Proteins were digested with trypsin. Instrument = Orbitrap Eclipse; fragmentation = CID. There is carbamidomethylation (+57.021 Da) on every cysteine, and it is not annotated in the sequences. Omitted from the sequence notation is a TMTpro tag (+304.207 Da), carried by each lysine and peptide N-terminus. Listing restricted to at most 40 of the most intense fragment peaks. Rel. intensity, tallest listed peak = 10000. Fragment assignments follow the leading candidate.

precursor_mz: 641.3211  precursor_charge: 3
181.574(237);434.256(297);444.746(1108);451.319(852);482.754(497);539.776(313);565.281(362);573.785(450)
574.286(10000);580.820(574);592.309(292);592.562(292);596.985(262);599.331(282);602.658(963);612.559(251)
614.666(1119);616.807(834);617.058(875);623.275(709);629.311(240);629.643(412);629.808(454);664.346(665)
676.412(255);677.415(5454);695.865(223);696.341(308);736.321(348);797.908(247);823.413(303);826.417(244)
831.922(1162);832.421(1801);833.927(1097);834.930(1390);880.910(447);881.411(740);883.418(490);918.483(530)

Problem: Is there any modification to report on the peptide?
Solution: Yes, the peptide carries phosphorylation on S8.

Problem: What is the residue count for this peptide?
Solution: Residues: 11.

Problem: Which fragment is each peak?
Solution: b1 at 434.256, y1 at 451.319, b6²⁺ at 482.754, b7²⁺ at 539.776, b8-H3PO4²⁺ at 574.286, y8-H3PO4²⁺ at 580.820, b8²⁺ at 623.275, y8²⁺ at 629.808, b3 at 664.346, y3 at 677.415, y10-H3PO4²⁺ at 695.865, b10²⁺ at 736.321

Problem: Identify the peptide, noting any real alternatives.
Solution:
1. ETESGRNS[Phospho]PEK, probability 0.99

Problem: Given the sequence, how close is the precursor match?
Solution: Compared with the calculated m/z (641.3219), the error amounts to -1.3 ppm.

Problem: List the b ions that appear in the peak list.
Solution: b1, b3, b6, b7, b8 and b10.

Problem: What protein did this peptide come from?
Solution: TBC1 domain family member 8B (Tbc1d8b, A3KGB4), residues 945 to 955.